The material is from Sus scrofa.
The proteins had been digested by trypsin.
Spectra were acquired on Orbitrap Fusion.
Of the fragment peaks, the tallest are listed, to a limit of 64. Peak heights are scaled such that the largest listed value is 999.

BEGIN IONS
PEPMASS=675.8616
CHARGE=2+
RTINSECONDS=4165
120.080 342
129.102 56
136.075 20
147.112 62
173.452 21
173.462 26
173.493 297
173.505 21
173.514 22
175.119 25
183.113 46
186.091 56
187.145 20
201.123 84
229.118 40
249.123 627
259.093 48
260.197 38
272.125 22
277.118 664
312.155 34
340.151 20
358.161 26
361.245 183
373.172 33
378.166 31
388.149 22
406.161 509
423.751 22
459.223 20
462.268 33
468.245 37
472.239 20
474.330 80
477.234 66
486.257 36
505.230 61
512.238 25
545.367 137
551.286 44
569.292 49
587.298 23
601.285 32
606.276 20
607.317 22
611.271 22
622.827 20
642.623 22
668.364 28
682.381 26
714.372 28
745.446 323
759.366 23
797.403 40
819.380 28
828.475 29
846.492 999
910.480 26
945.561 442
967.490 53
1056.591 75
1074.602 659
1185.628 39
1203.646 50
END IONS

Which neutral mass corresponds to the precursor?
Result 1349.709 Da; calc: (m/z − 1.00728) × 2.

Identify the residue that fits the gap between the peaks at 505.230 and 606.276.
Observed 101.046, residue mass 101.048, matched to threonine (T).

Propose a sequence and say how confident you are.
1. FEEVTAEAITLK: very high

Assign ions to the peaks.
immonium F = 120.080; y1-H2O = 129.102; y1 = 147.112; int VT-H2O = 183.113; int VT = 201.123; int EV = 229.118; a2 = 249.123; int EE = 259.093; y2 = 260.197; int AEA = 272.125; b2 = 277.118; int EEV-H2O = 340.151; int EEV = 358.161; y3 = 361.245; int TAEA = 373.172; a3 = 378.166; b3-H2O = 388.149; b3 = 406.161; y8 2+ = 423.751; y4 = 474.330; a4 = 477.234; b4 = 505.230; y5 = 545.367; b5 = 606.276; y7 = 745.446; y8-H2O = 828.475; y8 = 846.492; y9 = 945.561; y10-H2O = 1056.591; y10 = 1074.602; y11-H2O = 1185.628; y11 = 1203.646

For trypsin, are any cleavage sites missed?
No.

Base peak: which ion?
The annotation at m/z 846.492 is y8, which stands for the last 8 residues (TAEAITLK), charge 1+.

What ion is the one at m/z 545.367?
The m/z 545.367 peak is y5, meaning the last 5 residues (AITLK), charge 1+.